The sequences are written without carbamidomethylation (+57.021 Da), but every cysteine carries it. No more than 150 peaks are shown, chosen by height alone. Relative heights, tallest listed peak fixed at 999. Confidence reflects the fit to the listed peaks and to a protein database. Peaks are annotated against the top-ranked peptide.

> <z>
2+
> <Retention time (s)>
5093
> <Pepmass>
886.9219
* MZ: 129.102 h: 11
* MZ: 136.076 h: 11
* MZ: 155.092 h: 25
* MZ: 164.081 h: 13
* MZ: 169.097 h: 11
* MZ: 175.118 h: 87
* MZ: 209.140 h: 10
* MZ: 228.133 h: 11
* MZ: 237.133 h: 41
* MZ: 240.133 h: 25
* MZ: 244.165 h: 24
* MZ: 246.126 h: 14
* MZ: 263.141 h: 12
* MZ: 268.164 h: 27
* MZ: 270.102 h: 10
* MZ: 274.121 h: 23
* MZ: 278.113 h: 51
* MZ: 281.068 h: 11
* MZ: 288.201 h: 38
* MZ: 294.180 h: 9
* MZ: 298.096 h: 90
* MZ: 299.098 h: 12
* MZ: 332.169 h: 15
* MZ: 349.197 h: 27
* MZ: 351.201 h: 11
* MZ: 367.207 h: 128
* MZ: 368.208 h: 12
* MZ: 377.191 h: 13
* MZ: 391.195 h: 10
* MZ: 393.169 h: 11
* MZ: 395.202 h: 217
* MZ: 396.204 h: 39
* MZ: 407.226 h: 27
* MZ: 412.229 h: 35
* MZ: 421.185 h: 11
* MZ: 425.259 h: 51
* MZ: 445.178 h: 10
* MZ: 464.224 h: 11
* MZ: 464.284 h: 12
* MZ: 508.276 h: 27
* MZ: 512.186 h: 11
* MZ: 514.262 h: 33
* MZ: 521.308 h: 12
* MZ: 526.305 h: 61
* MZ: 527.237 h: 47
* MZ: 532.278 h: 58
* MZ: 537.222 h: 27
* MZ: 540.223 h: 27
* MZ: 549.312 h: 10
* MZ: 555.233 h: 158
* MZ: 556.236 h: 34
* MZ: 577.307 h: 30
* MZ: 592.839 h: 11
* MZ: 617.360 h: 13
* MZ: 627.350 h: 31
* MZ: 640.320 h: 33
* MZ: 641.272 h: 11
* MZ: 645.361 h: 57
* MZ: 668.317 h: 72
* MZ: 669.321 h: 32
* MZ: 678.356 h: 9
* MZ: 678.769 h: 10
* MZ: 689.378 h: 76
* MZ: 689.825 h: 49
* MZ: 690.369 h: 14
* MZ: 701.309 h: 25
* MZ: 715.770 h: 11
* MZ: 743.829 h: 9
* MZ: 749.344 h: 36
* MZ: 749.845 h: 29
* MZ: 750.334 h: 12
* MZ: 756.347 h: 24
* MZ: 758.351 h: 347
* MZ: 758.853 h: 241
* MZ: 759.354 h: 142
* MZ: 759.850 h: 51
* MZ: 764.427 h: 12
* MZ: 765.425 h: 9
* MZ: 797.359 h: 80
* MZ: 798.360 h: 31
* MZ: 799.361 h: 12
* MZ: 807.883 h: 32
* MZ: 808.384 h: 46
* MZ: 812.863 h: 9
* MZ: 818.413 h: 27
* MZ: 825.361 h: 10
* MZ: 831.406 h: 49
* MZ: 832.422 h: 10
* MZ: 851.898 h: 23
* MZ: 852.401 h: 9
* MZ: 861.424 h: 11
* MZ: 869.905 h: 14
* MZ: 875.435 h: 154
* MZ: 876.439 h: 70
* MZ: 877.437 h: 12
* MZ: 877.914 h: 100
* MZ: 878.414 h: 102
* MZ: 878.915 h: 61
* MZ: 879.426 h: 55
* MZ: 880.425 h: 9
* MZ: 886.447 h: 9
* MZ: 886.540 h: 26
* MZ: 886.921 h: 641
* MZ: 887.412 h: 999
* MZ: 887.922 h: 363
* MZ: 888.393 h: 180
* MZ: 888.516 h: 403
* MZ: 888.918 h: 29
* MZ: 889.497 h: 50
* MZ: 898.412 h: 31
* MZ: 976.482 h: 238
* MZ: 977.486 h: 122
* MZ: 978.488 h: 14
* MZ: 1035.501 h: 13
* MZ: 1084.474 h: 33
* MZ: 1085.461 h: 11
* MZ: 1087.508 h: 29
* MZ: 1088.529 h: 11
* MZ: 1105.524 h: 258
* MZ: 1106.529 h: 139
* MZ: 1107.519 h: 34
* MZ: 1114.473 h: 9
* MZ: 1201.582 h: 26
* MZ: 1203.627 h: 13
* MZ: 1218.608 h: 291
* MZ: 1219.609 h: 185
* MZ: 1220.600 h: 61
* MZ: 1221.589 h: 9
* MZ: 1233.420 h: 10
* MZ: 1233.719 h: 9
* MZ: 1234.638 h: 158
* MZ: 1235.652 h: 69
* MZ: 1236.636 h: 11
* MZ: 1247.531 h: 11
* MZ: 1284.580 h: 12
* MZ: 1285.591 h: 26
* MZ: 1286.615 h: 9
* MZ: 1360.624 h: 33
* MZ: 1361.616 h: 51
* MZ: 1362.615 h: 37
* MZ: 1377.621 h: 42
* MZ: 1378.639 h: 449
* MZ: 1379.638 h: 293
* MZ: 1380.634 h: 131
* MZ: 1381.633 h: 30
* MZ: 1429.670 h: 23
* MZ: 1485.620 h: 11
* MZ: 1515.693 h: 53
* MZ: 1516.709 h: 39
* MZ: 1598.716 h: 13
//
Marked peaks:
| m/z | ion |
|---|---|
| 136.076 | imm. Y |
| 175.118 | y1+ |
| 209.140 | int VH-CO |
| 237.133 | int VH |
| 240.133 | b3-H2O+ |
| 246.126 | int CL-CO |
| 270.102 | int HC-CO |
| 274.121 | int CL |
| 288.201 | y2+ |
| 298.096 | int HC |
| 299.098 | int HC M+1 |
| 367.207 | a4+ |
| 368.208 | a4+ M+1 |
| 377.191 | b4-H2O+ |
| 395.202 | b4+ |
| 396.204 | b4+ M+1 |
| 425.259 | y3+ |
| 526.305 | y4+ |
| 527.237 | a5+ |
| 537.222 | b5-H2O+ |
| 540.223 | int HCLE |
| 555.233 | b5+ |
| 556.236 | b5+ M+1 |
| 640.320 | a6+ |
| 668.317 | b6+ |
| 669.321 | b6+ M+1 |
| 689.378 | y5+ |
| 689.825 | y11++ |
| 749.344 | y12-H2O++ |
| 749.845 | y12-H2O++ M+1 |
| 758.351 | y12++ |
| 758.853 | y12++ M+1 |
| 759.354 | y12++ M+2 |
| 759.850 | y12++ M+3 |
| 797.359 | b7+ |
| 798.360 | b7+ M+1 |
| 799.361 | b7+ M+2 |
| 807.883 | y13++ |
| 808.384 | y13++ M+1 |
| 818.413 | y6+ |
| 875.435 | y7+ |
| 876.439 | y7+ M+1 |
| 877.437 | y7+ M+2 |
| 877.914 | precursor-H2O++ |
| 878.414 | precursor-H2O++ M+1 |
| 878.915 | precursor-H2O++ M+2 |
| 886.921 | precursor++ |
| 898.412 | b8+ |
| 976.482 | y8+ |
| 977.486 | y8+ M+1 |
| 978.488 | y8+ M+2 |
| 1084.474 | b10+ |
| 1087.508 | y9-H2O+ |
| 1105.524 | y9+ |
| 1106.529 | y9+ M+1 |
| 1201.582 | y10-NH3+ |
| 1218.608 | y10+ |
| 1219.609 | y10+ M+1 |
| 1247.531 | b11+ |
| 1360.624 | y11-H2O+ |
| 1361.616 | y11-NH3+ |
| 1362.615 | y11-NH3+ M+1 |
| 1378.639 | y11+ |
| 1379.638 | y11+ M+1 |
| 1380.634 | y11+ M+2 |
| 1381.633 | y11+ M+3 |
| 1515.693 | y12+ |
| 1516.709 | y12+ M+1 |
| 1598.716 | b14+ |
Suggested sequence: ASVHCLETGEYTHIR
Confidence: near certain
Modifications: only the fixed ones
Elemental formula: C75H117N23O25S
Calculated monoisotopic mass: 1771.8312 Da
Precursor error: -1.1 ppm
Explained intensity: 63%
Source protein: THO complex subunit 2 (THOC2, Q8NI27)
Residues: 1107-1121
Observed mass: 1771.829 Da
Order not shown by the fragments: A1-S2

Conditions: Species sampled: Homo sapiens. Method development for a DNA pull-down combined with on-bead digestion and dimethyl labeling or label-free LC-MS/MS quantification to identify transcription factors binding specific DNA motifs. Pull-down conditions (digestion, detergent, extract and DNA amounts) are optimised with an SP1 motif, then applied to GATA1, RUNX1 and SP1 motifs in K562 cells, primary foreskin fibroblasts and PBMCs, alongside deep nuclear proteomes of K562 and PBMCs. Sample details: strain: K562; treatment: none (nuclear proteome); extract: nuclear extract, FASP digest; method: label-free, SAX fractionation; fraction: SAX pH 11. Peptides were generated by digestion with trypsin. Fragmentation mode: HCD.